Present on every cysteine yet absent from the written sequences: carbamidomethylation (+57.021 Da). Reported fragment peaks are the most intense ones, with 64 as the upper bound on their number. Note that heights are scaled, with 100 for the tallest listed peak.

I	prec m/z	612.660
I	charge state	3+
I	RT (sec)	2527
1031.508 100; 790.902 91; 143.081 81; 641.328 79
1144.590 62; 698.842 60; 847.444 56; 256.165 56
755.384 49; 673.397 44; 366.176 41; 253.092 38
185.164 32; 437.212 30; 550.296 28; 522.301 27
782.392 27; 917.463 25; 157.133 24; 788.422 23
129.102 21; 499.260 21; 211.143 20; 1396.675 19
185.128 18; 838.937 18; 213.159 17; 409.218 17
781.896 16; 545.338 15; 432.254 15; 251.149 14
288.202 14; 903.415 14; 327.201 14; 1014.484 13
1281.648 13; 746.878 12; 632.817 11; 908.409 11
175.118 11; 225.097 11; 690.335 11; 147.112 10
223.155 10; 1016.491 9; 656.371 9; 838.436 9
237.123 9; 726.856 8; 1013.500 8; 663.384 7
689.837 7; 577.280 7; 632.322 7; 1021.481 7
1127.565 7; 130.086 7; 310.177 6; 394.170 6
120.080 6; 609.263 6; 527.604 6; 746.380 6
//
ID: [+43.0058]-VLAIDHLNEDQLREK
Confidence: confident, 99%
Alternative assignments: -
Modifications: carbamylation on the N-terminus
Elemental formula: C78H130N24O27
Calculated monoisotopic mass: 1834.9537 Da
Share of listed intensity explained: 80%
Cleavages seen: 13 of 14
Peak assignments: 147.112 [y1], 432.254 [y3], 545.338 [y4], 673.397 [y5], 788.422 [y6], 917.463 [y7], 1031.508 [y8], 1144.590 [y9], 1281.648 [y10], 641.328 [y10++], 1396.675 [y11], 698.842 [y11++], 755.384 [y12++], 790.902 [y13++], 527.604 [y13+++], 847.444 [y14++], 143.081 [b1], 256.165 [b2], 327.201 [b3], 129.102 [y1-H2O], 130.086 [y1-NH3], 656.371 [y5-NH3], 1013.500 [y8-H2O], 1014.484 [y8-NH3], 1127.565 [y9-NH3], 632.322 [y10-H2O++], 632.817 [y10-NH3++], 689.837 [y11-H2O++], 690.335 [y11-NH3++], 746.380 [y12-H2O++], 781.896 [y13-H2O++], 782.392 [y13-NH3++], 838.436 [y14-H2O++], 838.937 [y14-NH3++], 157.133 [internal LA-CO], 185.128 [internal LA], 223.155 [internal HL-CO], 225.097 [internal DH-CO], 251.149 [internal HL], 253.092 [internal DH], 366.176 [internal IDH], 437.212 [internal AIDH]

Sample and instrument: Source organism: Homo sapiens. Experimental condition: clinical group: histologically normal; time: fetal; material: heart; extract: basic reversed-phase peptide fractionation; method: basic reversed-phase fractionation, LTQ Orbitrap Elite; fraction: 17. Cleaved with trypsin. Fragmentation type: HCD.